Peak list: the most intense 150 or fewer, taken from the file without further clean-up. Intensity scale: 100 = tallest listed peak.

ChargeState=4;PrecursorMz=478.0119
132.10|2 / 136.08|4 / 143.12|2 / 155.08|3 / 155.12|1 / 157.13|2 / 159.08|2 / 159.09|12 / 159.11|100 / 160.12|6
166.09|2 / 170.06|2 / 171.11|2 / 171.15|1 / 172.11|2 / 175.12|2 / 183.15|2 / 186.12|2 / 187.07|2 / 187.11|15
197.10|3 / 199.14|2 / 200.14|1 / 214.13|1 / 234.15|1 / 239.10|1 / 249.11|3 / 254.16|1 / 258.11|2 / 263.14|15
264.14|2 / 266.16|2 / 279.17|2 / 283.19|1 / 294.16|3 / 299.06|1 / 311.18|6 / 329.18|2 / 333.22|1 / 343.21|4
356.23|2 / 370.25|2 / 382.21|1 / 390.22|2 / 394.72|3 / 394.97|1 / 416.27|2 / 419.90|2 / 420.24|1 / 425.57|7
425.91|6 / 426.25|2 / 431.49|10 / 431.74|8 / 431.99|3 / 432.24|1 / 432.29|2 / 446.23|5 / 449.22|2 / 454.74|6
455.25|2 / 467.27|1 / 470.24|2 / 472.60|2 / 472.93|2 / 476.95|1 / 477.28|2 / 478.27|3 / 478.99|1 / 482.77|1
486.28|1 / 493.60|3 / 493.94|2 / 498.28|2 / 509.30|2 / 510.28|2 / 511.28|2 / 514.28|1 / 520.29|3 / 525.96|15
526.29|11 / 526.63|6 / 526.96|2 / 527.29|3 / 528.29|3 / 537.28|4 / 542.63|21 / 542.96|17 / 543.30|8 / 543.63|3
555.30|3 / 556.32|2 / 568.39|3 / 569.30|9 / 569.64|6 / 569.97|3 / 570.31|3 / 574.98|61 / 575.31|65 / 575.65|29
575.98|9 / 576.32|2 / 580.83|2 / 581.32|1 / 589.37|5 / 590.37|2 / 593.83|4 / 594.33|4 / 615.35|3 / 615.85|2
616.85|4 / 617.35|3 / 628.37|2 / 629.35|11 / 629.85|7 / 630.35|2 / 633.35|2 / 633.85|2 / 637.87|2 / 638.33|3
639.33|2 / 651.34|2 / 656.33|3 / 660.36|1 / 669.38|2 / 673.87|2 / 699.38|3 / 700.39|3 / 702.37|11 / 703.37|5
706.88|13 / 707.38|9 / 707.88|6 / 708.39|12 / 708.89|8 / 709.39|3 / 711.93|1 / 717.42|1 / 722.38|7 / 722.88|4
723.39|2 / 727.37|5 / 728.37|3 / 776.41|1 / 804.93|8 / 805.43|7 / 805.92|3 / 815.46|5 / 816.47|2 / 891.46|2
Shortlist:
1. SVPGRPENTRLPRWPF | confident, 99%
Molecular formula: C87H133N27O22; Share of listed intensity explained: 59%; Bonds covered: 10 of 15; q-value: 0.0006; Precursor neutral mass: 1908.018 Da; Order not fixed by the main ion series: S1-V2, G4-R5, P6-E7, N8-T9, P12-R13
Marked peaks:
159.11: a2
575.31: y14^3 iso1
574.98: y14^3
575.65: y14^3 iso2
542.63: y13^3
542.96: y13^3 iso1
263.14: y2
187.11: b2
706.88: y11^2
159.09: W immonium
702.37: y5
431.49: y14^4
575.98: y14^3 iso3
707.38: y11^2 iso1
431.74: y14^4 iso1
543.30: y13^3 iso2
804.93: y13-NH3^2
805.43: y13-NH3^2 iso1
160.12: a2 iso1
311.18: internal-PGR
707.88: y11^2 iso2
703.37: y5 iso1
815.46: y6
593.83: y9^2
537.28: internal-PGRPE
594.33: y9^2 iso1
431.99: y14^4 iso2
805.92: y13-NH3^2 iso2
155.08: internal-PG
543.63: y13^3 iso3
166.09: y1
264.14: y2 iso1
449.22: y3
486.28: y7^2
776.41: y12-NH3^2
432.24: y14^4 iso3
214.13: internal-GR
254.16: internal-RP

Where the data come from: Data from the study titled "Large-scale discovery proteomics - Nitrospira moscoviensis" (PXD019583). Species sampled: Nitrospira moscoviensis. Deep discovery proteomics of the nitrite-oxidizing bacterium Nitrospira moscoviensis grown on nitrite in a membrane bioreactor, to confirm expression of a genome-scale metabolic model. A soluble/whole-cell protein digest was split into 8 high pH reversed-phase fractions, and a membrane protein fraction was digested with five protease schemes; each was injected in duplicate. The sample: strain: M-1; genome: NZ_CP011801.1; material: cells; medium: NOB mineral salts medium with nitrite; setting: membrane bioreactor, steady state; extract: membrane protein fraction (DDM solubilised). The proteins underwent chymotrypsin digestion. The experiment used Q Exactive as its mass spectrometer.